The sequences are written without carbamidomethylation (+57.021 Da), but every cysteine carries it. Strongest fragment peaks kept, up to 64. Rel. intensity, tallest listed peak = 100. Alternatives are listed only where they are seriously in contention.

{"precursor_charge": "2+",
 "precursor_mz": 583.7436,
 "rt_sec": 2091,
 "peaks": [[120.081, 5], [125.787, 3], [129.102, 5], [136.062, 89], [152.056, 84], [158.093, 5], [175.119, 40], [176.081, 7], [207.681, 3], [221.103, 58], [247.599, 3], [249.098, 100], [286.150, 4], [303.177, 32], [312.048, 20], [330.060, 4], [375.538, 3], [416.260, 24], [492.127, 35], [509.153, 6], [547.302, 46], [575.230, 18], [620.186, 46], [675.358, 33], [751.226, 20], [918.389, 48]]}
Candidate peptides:
1. (-17.03)-QHY(+79.97)QMIQR (99%)
Chemical formula: C47H72N15O16PS | Calculated monoisotopic mass: 1165.4740 Da | Mass error: -1.1 ppm | Matched intensity: 69% | Bond coverage: 6 of 7 | Organism: Homo sapiens | Measured neutral mass: 1165.473 Da
Assigned peaks:
- y1, 175.119
- y2, 303.177
- y3, 416.260
- y4, 547.302
- y5, 675.358
- y6, 918.389
- b2, 249.098
- b3, 492.127
- b4, 620.186
- b5, 751.226
- y1-NH3, 158.093
- y2-NH3, 286.150
- a2, 221.103
- prec-NH3 2+, 575.230
- int(HY(+79.97)Q), 509.153

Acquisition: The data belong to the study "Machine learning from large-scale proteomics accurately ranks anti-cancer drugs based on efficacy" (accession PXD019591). The sample derives from Homo sapiens. Conditions of this sample: material: cancer cell line. The protease used was trypsin. Data were collected on Q Exactive Plus.